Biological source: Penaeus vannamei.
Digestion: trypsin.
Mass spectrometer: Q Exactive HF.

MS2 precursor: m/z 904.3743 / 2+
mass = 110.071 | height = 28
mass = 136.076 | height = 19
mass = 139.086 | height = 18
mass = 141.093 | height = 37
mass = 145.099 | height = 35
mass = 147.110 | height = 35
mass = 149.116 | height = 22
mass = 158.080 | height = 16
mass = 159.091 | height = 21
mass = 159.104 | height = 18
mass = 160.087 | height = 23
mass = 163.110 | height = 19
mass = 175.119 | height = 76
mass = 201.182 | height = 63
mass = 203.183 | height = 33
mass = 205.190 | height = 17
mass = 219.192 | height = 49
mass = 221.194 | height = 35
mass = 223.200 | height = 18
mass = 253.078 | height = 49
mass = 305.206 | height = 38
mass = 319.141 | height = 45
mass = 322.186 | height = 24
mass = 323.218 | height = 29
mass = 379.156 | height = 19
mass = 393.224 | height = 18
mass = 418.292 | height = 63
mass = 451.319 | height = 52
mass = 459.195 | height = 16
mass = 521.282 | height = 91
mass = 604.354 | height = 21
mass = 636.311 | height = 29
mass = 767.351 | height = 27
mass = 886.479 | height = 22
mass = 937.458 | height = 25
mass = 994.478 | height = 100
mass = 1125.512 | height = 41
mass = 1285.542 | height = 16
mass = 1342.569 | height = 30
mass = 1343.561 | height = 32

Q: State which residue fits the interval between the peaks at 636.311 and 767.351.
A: Delta = 131.040; match: methionine (M) (residue mass 131.040).

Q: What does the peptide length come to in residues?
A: Number of residues: 16.

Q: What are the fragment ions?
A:
175.119,y1 +R
322.186,y2 +F
393.224,y3 +A
521.282,y4 +Q
636.311,y5 +D
767.351,y6 +M
937.458,y8 +GL
994.478,y9 +G
1125.512,y10 +M
1285.542,y11 +C[+57.0215]
1342.569,y12 +G
319.141,b3 +FGN
459.195,b5-64
1343.561,y12 M+1

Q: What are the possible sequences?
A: FGNM[+15.9949]GC[+57.0215]MGGLMDQAFR (very high, 99%)